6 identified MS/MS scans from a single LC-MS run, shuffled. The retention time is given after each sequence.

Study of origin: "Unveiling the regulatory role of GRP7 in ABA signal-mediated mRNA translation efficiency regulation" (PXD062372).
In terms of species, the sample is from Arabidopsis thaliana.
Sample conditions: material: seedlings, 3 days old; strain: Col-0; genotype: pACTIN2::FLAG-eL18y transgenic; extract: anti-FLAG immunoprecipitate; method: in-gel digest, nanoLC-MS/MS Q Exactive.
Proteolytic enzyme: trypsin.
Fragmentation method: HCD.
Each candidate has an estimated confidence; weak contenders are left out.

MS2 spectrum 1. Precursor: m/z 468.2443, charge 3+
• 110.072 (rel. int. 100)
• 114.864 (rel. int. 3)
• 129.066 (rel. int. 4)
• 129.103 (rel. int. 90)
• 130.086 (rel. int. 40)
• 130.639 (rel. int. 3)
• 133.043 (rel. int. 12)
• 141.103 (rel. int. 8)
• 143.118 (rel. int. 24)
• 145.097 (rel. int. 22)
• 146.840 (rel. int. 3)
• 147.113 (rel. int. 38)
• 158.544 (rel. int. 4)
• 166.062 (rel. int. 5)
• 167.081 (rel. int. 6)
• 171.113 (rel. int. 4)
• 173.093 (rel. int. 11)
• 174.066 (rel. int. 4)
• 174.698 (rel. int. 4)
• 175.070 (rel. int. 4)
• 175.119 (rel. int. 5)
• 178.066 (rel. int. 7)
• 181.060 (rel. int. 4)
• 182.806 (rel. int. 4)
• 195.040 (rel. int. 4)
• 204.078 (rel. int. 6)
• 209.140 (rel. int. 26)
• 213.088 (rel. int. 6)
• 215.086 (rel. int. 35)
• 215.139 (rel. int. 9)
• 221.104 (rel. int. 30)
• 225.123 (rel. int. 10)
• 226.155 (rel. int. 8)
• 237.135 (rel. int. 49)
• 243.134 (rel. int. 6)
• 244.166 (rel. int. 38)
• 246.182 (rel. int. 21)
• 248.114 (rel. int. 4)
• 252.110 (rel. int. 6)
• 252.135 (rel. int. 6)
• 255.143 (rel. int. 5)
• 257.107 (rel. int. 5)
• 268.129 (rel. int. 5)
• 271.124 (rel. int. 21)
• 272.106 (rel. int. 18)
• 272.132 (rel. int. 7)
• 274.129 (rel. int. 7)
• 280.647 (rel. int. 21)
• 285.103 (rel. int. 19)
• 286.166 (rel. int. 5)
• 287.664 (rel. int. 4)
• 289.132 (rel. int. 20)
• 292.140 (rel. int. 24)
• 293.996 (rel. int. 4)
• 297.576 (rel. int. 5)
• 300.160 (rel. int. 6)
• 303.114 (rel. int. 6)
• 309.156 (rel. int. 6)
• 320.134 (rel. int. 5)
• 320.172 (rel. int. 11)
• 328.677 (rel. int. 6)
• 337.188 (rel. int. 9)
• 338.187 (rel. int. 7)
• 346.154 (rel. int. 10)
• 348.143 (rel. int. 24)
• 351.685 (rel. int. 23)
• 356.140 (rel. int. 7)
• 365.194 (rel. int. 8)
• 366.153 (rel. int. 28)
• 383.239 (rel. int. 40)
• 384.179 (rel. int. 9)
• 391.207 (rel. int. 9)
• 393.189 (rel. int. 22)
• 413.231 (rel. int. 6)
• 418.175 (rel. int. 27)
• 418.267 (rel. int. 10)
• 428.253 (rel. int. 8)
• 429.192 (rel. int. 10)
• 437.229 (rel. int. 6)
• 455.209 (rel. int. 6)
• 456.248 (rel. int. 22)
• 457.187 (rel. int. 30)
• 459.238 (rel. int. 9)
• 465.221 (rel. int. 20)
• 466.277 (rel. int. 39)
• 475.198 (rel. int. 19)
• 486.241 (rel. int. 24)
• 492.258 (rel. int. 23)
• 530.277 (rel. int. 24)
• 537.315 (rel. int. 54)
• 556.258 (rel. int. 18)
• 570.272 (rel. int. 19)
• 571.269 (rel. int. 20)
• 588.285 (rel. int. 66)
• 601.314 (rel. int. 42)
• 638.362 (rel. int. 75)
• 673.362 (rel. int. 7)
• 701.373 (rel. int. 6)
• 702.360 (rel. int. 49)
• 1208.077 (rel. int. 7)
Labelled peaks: 110.072 -> H immonium; 129.103 -> y1-H2O; 130.086 -> y1-NH3; 133.043 -> a1; 147.113 -> y1; 246.182 -> y2; 271.124 -> b2-H2O; 272.106 -> b2-NH3; 289.132 -> b2; 351.685 -> y6++; 356.140 -> internal AM(ox)H; 383.239 -> y3; 418.175 -> b3; 428.253 -> internal KELG; 437.229 -> b8++; 455.209 -> internal AM(ox)HV; 457.187 -> internal TAM(ox)H; 466.277 -> y4-CH4SO; 530.277 -> y4; 537.315 -> y5-CH4SO; 570.272 -> b5-H2O; 588.285 -> b5; 601.314 -> y5; 638.362 -> y6-CH4SO; 701.373 -> b6; 702.360 -> y6
Peptide matches:
1. C(cam)KELGITAM(ox)HVK - 0.90
2. C(cam)KEGLITAM(ox)HVK - 0.05
These differ by one swap of neighbours.
Eluted at 12.9 min

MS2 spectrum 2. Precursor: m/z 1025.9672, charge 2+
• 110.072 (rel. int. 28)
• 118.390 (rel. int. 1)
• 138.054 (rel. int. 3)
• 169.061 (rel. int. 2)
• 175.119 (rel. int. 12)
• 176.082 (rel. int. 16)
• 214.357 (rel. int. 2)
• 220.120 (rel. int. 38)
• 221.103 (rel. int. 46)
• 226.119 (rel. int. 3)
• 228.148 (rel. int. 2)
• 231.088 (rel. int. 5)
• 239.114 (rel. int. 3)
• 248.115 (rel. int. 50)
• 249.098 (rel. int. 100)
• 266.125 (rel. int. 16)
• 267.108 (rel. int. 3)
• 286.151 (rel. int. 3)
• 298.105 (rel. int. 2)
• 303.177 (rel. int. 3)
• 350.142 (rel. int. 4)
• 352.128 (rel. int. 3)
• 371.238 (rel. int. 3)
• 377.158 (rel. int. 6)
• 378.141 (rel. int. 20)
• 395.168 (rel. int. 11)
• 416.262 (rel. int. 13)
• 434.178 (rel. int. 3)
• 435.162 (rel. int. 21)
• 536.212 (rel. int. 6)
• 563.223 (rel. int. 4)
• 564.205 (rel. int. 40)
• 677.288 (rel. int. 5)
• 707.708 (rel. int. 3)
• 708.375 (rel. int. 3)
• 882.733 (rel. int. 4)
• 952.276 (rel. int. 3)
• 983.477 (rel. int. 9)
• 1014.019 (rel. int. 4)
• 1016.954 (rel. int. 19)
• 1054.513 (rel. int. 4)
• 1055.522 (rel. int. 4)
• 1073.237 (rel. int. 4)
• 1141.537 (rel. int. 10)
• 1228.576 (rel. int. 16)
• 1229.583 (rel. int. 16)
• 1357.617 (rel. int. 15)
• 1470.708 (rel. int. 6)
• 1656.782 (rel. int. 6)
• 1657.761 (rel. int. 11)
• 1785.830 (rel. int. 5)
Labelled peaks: 110.072 -> H immonium; 175.119 -> y1; 239.114 -> internal HE-CO; 248.115 -> b2-H2O; 249.098 -> b2-NH3; 266.125 -> b2; 267.108 -> internal HE; 286.151 -> y2-NH3; 303.177 -> y2; 377.158 -> b3-H2O; 378.141 -> b3-NH3; 395.168 -> b3; 416.262 -> y3; 434.178 -> b4-H2O; 435.162 -> b4-NH3; 563.223 -> b5-H2O; 564.205 -> b5-NH3; 677.288 -> b6-NH3; 708.375 -> y5; 983.477 -> y8; 1016.954 -> parent-H2O++; 1054.513 -> y9; 1055.522 -> y9 isotope; 1141.537 -> y10; 1228.576 -> y11; 1229.583 -> y11 isotope; 1357.617 -> y12; 1470.708 -> y13; 1656.782 -> y15; 1785.830 -> y16
Peptide matches:
1. QHEGELESSASSTYELQR - 0.99
Eluted at 21.4 min

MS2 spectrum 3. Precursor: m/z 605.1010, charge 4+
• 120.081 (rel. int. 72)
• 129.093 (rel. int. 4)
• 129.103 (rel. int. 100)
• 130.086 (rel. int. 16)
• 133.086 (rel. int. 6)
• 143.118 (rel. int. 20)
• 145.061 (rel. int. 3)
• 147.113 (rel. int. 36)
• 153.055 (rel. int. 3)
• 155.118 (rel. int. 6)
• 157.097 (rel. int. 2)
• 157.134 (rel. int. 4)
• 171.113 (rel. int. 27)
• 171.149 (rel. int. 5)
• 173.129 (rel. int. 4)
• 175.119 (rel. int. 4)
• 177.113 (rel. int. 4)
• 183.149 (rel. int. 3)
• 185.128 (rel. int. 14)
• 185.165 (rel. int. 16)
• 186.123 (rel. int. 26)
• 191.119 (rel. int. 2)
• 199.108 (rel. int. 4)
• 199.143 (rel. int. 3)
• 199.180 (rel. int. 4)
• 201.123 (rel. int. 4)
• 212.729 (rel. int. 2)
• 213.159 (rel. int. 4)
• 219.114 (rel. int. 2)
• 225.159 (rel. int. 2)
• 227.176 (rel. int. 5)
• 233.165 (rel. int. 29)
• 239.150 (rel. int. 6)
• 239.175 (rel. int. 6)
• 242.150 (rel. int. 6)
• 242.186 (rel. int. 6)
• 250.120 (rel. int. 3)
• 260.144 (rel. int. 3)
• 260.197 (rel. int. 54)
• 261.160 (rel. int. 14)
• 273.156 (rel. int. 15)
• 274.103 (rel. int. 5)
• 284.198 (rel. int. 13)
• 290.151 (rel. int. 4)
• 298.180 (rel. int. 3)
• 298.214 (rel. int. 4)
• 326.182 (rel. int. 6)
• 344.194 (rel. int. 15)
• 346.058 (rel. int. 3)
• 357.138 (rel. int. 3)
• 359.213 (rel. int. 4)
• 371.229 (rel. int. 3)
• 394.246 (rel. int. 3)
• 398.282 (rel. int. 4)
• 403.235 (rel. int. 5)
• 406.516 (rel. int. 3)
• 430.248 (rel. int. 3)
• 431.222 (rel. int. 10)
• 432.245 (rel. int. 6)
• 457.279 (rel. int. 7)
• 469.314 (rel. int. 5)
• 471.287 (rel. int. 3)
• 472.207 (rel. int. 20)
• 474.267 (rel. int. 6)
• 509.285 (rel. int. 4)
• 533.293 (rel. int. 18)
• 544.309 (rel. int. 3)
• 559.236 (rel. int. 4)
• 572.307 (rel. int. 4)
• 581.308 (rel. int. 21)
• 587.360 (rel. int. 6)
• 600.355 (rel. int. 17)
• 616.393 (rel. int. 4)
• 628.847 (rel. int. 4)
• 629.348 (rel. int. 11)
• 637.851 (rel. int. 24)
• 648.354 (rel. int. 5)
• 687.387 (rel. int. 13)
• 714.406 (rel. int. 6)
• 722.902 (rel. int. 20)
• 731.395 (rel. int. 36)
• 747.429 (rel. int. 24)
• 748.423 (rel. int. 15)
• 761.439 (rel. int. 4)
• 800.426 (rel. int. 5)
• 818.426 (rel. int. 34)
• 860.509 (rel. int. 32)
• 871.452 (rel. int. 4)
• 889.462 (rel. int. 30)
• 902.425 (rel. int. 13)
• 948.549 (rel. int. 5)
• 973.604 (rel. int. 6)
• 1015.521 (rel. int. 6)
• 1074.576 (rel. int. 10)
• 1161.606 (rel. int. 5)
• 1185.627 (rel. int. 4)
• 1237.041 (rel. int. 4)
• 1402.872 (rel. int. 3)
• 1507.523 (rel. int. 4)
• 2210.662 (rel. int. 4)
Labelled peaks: 120.081 -> F immonium; 129.103 -> y1-H2O; 130.086 -> y1-NH3; 143.118 -> internal VA-CO; 145.061 -> internal SG; 147.113 -> y1; 157.134 -> internal LA-CO; 171.113 -> internal VA; 171.149 -> internal VV-CO; 173.129 -> internal LS-CO; 185.128 -> internal LA; 185.165 -> internal VL-CO; 186.123 -> internal GK; 191.119 -> internal AF-CO; 199.108 -> internal PT; 199.143 -> internal VV; 199.180 -> internal LL-CO; 201.123 -> internal LS; 213.159 -> internal VL; 219.114 -> internal AF; 227.176 -> internal LL; 233.165 -> internal FL-CO; 242.150 -> internal VAA; 242.186 -> y2-H2O; 260.144 -> b2; 260.197 -> y2; 261.160 -> internal FL; 273.156 -> internal SGK; 274.103 -> internal TGD; 284.198 -> internal LAV; 290.151 -> internal AAF; 298.214 -> internal LLA; 344.194 -> internal SGKA; 359.213 -> b3; 371.229 -> internal AVLS; 403.235 -> internal AAFL; 432.245 -> y4; 472.207 -> internal PTTGD; 509.285 -> y10++; 533.293 -> y5; 572.307 -> y12-H2O++; 581.308 -> y12++; 600.355 -> b6; 628.847 -> y13-H2O++; 629.348 -> y13-NH3++; 637.851 -> y13++; 687.387 -> y14++; 722.902 -> y15++; 731.395 -> y7; 747.429 -> b7; 800.426 -> y8-H2O; 818.426 -> y8; 860.509 -> b8; 871.452 -> y9-H2O; 889.462 -> y9; 973.604 -> b9; 1074.576 -> y11; 1161.606 -> y12
Peptide matches:
1. MKVVAAFLLAVLSGKASPTTGDIK - 0.99
Eluted at 70.0 min

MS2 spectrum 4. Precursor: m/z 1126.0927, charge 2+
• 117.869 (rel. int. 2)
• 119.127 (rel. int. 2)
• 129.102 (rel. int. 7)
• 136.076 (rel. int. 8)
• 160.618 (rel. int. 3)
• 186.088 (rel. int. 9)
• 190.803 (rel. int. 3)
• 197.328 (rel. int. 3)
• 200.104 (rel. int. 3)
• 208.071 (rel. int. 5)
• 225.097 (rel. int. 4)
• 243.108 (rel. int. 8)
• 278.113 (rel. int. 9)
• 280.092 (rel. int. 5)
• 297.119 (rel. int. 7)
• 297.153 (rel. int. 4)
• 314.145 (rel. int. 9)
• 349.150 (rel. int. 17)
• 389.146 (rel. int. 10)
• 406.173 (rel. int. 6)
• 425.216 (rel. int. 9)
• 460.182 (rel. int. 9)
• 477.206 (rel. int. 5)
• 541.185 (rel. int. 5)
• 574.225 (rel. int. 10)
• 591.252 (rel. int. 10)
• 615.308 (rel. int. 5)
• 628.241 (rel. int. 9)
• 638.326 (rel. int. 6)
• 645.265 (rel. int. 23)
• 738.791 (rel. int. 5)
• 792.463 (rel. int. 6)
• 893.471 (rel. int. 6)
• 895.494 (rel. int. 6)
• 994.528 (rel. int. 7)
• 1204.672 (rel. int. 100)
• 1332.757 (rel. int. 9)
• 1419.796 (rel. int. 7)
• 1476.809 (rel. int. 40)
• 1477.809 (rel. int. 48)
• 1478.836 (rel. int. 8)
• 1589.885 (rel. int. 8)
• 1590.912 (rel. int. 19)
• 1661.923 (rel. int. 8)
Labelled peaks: 136.076 -> Y immonium; 186.088 -> b2; 200.104 -> internal AQ; 243.108 -> internal QN; 278.113 -> internal NY; 297.119 -> b3-NH3; 314.145 -> b3; 349.150 -> internal NYA; 406.173 -> internal QNY; 425.216 -> y3; 477.206 -> internal AQNY; 574.225 -> b5-NH3; 591.252 -> b5; 638.326 -> y5; 645.265 -> b6-NH3; 893.471 -> y8; 994.528 -> y9; 1204.672 -> y11; 1332.757 -> y12; 1419.796 -> y13; 1476.809 -> y14; 1477.809 -> y14 isotope; 1589.885 -> y15
Peptide matches:
1. NAQNYAIGSKPLTAALNVYSR - 0.90
2. NAQYNAIGSKPLTAALNVYSR - 0.05
These differ by one swap of neighbours.
Eluted at 49.1 min

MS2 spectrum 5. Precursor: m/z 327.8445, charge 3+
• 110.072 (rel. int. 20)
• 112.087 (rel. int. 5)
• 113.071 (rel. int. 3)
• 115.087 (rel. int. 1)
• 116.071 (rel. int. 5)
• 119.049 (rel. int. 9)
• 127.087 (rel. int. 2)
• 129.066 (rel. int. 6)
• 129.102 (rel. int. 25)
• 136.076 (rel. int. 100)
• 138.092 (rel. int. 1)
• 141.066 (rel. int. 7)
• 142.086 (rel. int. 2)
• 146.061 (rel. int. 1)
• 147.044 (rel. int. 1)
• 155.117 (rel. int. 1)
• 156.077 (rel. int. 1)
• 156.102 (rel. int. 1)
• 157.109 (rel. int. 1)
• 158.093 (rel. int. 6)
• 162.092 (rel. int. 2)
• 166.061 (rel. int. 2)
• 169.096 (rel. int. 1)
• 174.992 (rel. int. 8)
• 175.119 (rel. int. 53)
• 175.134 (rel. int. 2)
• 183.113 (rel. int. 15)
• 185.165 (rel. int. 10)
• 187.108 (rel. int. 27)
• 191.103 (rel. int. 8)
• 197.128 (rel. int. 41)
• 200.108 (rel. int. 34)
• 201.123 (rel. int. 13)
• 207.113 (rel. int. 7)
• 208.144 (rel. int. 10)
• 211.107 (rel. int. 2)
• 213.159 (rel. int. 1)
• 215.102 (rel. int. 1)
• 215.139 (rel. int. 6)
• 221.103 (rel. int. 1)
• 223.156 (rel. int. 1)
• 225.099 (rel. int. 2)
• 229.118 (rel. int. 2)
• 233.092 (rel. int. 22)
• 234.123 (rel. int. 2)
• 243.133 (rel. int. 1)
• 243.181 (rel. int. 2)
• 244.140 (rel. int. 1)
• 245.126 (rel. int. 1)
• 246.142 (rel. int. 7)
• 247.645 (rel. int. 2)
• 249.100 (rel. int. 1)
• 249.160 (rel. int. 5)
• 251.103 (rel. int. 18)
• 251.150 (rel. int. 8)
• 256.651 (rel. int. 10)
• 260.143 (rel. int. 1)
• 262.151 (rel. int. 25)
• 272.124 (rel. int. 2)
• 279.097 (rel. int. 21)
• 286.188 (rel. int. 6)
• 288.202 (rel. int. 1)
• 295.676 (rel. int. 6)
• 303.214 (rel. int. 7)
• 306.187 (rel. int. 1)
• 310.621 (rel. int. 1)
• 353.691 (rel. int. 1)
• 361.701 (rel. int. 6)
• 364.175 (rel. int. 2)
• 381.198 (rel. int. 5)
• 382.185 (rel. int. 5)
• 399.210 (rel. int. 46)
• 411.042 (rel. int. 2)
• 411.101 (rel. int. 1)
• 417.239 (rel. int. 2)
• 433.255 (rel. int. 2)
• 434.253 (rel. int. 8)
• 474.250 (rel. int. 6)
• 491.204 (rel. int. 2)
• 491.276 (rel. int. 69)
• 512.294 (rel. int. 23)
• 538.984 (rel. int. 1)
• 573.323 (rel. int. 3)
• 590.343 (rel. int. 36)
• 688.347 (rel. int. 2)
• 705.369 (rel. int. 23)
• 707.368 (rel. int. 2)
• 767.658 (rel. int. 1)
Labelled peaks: 112.087 -> R-NH3 immonium; 136.076 -> Y immonium; 157.109 -> y1-H2O; 158.093 -> y1-NH3; 175.119 -> y1; 246.142 -> y4++; 249.160 -> a2; 272.124 -> internal DVG; 286.188 -> y2-NH3; 295.676 -> y5++; 303.214 -> y2; 434.253 -> y3; 474.250 -> y4-NH3; 491.276 -> y4; 573.323 -> y5-NH3; 590.343 -> y5; 688.347 -> y6-NH3; 705.369 -> y6
Peptide matches:
1. IYDVGMKR - 0.99
Eluted at 15.2 min

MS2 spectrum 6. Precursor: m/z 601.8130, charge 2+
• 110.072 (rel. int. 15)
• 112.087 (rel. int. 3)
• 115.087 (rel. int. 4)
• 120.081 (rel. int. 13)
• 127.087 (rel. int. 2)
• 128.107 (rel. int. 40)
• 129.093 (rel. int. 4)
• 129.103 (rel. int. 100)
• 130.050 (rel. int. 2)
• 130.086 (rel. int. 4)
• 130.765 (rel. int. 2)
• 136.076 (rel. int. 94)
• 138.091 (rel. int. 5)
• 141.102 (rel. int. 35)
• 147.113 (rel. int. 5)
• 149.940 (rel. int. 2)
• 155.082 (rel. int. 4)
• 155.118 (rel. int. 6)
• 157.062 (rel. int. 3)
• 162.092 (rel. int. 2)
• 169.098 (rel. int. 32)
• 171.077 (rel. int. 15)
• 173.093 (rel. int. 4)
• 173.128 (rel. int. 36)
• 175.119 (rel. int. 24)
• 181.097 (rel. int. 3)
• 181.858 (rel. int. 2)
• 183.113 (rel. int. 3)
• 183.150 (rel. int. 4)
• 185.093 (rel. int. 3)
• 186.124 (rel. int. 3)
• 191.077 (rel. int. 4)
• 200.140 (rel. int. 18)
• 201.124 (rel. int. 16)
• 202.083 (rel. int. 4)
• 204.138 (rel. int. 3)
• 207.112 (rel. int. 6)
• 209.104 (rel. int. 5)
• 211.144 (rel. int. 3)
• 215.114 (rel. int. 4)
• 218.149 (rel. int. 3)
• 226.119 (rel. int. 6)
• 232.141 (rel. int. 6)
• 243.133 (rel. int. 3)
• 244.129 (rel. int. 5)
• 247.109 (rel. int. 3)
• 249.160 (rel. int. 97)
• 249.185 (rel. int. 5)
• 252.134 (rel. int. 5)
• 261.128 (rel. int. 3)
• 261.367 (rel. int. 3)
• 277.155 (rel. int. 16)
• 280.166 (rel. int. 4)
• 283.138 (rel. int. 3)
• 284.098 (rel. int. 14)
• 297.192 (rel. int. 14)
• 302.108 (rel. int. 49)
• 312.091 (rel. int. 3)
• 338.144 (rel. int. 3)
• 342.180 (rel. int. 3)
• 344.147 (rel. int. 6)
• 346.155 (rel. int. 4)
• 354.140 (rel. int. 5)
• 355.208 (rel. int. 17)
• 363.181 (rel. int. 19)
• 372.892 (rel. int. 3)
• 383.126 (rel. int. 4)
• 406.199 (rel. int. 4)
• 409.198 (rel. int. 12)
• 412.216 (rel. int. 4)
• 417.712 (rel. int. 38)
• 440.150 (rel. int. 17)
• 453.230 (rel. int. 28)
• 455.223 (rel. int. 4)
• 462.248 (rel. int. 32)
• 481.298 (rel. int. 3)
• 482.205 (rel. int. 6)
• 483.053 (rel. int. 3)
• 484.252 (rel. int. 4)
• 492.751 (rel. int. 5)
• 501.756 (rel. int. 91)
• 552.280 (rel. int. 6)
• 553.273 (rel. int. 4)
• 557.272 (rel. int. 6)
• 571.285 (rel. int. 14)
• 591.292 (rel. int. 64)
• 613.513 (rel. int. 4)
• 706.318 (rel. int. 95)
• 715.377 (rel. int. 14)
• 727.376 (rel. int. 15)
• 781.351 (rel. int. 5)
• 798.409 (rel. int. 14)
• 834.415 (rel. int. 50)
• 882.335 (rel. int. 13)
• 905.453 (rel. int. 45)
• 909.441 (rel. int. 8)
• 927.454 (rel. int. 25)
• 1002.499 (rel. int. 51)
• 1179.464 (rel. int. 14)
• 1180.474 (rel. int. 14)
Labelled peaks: 112.087 -> R-NH3 immonium; 141.102 -> internal PA-CO; 169.098 -> internal PA; 173.128 -> a2; 175.119 -> y1; 183.113 -> b2-H2O; 200.140 -> internal AK; 201.124 -> b2; 215.114 -> y2-NH3; 232.141 -> y2; 244.129 -> internal KD; 249.160 -> b5++; 280.166 -> b3-H2O; 297.192 -> internal PAK; 344.147 -> internal DEV; 346.155 -> y3-NH3; 363.181 -> y3; 409.198 -> y7-NH3++; 412.216 -> b8-NH3++; 417.712 -> y7++; 453.230 -> y8++; 462.248 -> y4; 492.751 -> y9-H2O++; 501.756 -> y9++; 552.280 -> y10++; 591.292 -> y5; 706.318 -> y6; 834.415 -> y7; 905.453 -> y8; 1002.499 -> y9
Peptide matches:
1. VTPAKDEVMGR - 0.99
Eluted at 12.0 min